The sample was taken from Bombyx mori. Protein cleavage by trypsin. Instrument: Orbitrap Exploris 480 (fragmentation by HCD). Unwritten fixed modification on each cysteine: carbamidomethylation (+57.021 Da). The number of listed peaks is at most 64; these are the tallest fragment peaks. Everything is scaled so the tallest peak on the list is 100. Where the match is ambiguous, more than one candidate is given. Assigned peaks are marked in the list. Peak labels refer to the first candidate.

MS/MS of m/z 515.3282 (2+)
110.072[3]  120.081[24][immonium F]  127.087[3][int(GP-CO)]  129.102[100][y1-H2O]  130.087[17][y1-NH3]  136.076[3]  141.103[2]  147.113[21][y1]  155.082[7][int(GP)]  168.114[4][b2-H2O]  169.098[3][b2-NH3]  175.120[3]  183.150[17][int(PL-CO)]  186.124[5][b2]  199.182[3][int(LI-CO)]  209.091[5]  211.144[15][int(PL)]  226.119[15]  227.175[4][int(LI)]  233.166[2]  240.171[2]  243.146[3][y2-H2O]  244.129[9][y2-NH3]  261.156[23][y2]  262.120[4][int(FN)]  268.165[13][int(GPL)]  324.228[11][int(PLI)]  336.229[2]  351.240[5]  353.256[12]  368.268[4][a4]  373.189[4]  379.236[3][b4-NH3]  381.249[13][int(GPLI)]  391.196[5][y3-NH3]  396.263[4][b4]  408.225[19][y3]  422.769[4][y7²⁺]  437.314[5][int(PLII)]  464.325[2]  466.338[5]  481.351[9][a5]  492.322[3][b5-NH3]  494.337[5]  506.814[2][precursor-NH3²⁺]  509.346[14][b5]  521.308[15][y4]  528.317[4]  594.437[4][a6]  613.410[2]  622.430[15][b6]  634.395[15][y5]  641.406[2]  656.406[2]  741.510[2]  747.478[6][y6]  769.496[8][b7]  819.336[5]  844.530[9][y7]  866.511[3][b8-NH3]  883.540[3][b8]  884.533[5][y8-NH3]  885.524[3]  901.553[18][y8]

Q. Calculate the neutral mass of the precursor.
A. It comes to 1028.642 Da, via (m/z − 1.00728) × 2.

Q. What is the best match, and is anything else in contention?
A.
* KGPLIIFNK (confident)

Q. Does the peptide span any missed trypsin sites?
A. missed=1; after K1.

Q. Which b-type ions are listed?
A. b2, b4, b5, b6, b7 and b8.

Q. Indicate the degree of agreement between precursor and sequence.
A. Calculated m/z 515.3264 implies an error of +3.5 ppm.